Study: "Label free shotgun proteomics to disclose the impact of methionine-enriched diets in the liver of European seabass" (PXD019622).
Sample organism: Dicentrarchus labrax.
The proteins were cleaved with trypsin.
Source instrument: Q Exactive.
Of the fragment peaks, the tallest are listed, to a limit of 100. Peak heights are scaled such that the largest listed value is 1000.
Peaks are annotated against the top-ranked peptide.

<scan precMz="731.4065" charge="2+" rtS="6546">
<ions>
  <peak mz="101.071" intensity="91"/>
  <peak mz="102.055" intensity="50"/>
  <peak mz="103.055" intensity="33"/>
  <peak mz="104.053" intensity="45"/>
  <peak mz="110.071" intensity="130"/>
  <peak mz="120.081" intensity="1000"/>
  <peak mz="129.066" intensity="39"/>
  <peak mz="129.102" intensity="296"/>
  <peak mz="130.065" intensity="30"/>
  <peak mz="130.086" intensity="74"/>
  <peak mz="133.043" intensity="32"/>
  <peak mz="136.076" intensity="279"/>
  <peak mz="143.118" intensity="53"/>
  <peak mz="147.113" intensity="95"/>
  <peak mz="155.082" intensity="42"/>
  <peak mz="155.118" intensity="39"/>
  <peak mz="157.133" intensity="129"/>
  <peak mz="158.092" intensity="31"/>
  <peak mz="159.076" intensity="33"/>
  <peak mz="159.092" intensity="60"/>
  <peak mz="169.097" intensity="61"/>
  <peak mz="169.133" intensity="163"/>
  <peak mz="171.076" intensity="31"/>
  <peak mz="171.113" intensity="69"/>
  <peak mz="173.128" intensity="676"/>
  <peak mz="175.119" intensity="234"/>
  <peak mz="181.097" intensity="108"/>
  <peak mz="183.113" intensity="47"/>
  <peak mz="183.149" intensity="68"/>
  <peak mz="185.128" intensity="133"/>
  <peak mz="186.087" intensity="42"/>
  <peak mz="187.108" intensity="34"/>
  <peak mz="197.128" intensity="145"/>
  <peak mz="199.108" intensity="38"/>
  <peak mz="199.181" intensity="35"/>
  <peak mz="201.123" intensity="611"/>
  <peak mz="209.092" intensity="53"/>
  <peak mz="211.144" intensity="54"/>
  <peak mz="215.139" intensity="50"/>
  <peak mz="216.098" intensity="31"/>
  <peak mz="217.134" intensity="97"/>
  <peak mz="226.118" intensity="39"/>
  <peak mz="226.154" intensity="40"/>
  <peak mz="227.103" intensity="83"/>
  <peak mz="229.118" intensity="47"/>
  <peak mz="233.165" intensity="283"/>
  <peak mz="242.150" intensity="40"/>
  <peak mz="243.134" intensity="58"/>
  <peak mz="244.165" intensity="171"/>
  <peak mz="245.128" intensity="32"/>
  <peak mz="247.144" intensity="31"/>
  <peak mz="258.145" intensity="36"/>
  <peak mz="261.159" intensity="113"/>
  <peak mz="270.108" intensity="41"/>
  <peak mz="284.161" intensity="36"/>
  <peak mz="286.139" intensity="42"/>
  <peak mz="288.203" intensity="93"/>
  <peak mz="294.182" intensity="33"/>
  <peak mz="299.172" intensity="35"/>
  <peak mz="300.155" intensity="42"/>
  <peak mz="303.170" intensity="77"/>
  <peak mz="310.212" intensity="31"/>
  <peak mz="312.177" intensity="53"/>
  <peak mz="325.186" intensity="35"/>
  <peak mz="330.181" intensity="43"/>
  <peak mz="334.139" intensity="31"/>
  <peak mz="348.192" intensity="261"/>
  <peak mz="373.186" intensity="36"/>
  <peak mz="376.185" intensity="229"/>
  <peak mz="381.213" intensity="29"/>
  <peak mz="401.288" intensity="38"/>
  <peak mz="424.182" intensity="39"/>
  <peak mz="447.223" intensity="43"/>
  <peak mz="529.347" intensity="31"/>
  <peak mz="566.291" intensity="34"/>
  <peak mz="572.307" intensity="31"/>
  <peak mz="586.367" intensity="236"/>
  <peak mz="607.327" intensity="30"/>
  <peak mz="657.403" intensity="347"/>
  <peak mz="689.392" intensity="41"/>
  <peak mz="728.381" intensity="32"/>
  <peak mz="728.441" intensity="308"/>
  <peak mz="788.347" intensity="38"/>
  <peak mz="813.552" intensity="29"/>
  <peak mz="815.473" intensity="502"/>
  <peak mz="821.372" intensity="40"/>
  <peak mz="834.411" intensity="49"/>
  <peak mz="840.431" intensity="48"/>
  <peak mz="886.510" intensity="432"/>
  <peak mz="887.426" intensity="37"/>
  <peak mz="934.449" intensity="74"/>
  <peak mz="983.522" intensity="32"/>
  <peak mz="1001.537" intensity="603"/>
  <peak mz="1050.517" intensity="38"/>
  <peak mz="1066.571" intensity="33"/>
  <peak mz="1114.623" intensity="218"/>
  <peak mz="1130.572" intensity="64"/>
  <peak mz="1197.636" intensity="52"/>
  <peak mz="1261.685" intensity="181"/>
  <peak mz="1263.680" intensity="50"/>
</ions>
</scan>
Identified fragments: 175.119 -> y1+ +R; 288.203 -> y2+ +L; 401.288 -> y3+ +I; 529.347 -> y4+ +Q; 586.367 -> y5+ +G; 657.403 -> y6+ +A; 728.441 -> y7+ +A; 815.473 -> y8+ +S; 886.510 -> y9+ +A; 1001.537 -> y10+ +D; 1114.623 -> y11+ +L; 1261.685 -> y12+ +F; 201.123 -> b2+ +TV; 348.192 -> b3+ +F; 158.092 -> y1-NH3+; 983.522 -> y10-H2O+; 183.113 -> b2-H2O+; 330.181 -> b3-H2O+; 173.128 -> a2+; 129.066 -> int AG; 159.076 -> int AS; 186.087 -> int GQ; 229.118 -> int LD; 233.165 -> int FL-CO; 242.150 -> int QI; 247.144 -> int VF; 261.159 -> int FL; 299.172 -> int GQI; 300.155 -> int LDA; 376.185 -> int FLD; 447.223 -> int FLDA; 101.071 -> immonium Q; 120.081 -> immonium F
Leading candidate: TVFLDASAAGQILR
Reliability: 0.99
Other contenders: n/a
Theoretical neutral mass: 1460.7987 Da
Share of listed intensity explained: 62%
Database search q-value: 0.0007
Protein: Coagulation factor VII (LOC127362789, A0A8P4GHE6)
Position in protein: 24-37
Species: Dicentrarchus labrax
Neutral mass: 1460.798 Da
Termini: one end was not made by the enzyme
Residues whose order the peaks leave open: T1-V2